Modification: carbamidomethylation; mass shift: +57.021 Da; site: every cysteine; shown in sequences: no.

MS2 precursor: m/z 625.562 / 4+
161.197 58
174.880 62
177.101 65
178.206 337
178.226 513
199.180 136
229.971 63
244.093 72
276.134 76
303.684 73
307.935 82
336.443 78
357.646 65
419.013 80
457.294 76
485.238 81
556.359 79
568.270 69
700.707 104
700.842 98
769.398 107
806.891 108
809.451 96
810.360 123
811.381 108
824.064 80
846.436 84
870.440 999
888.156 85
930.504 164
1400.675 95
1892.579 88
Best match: AGFAGDQIPK(gg)YCFPNYVGRPK (0.90)
Share of listed intensity explained: 40%
Neutral mass: 2498.219 Da
Stretches of unproven order: A1-F3, A4-I8, P9-K10, Y11-F13, P14-Y16, G18-K21
Fragment ions: y13^2 870.440, y8 930.504, internal PK(gg)YCF 810.360, y11^2 700.842, y11 1400.675, y5 556.359, y4 457.294, b3 276.134, internal AGD 244.093

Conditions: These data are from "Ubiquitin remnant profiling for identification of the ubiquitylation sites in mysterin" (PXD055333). Sample species: Homo sapiens. Recorded for this sample: strain: HEK293T; material: cells; extract: K-ε-GG ubiquitin remnant peptide enrichment. Digestion was done with trypsin. Instrument: Orbitrap Fusion Lumos (fragmentation by HCD).